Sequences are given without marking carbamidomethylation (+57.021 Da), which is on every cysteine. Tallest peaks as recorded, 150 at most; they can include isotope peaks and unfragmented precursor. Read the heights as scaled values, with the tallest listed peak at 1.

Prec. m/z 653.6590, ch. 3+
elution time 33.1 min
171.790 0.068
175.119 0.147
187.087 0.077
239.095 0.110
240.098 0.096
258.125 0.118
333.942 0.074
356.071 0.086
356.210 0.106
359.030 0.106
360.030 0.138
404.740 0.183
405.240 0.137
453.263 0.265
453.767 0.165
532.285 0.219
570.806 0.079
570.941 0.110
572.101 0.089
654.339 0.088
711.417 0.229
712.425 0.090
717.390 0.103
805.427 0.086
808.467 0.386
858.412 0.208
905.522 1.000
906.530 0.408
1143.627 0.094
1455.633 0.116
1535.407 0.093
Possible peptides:
- QNM[Oxidation]GPSGQTHPPPQTLPR - 0.90
Error: +6.3 ppm
Neutral mass: 1957.955 Da
Stretches of unproven order: Q1-Q8, T9-H10, P13-P17
Interpreted peaks: 175.119 -> y1, 711.417 -> y6, 356.210 -> y6 2+, 808.467 -> y7, 404.740 -> y7 2+, 905.522 -> y8, 453.263 -> y8 2+, 1143.627 -> y10, 1455.633 -> b14-H2O, 405.240 -> y7 2+ M+1, 453.767 -> y8 2+ M+1, 712.425 -> y6 M+1, 906.530 -> y8 M+1

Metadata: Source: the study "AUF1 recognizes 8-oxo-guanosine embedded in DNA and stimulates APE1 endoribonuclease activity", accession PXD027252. The sample was prepared from Homo sapiens. The sample: treatment: bait: dsDNA with 8-oxo-riboG. The protease here was trypsin. Instrument and fragmentation method: Q Exactive, HCD.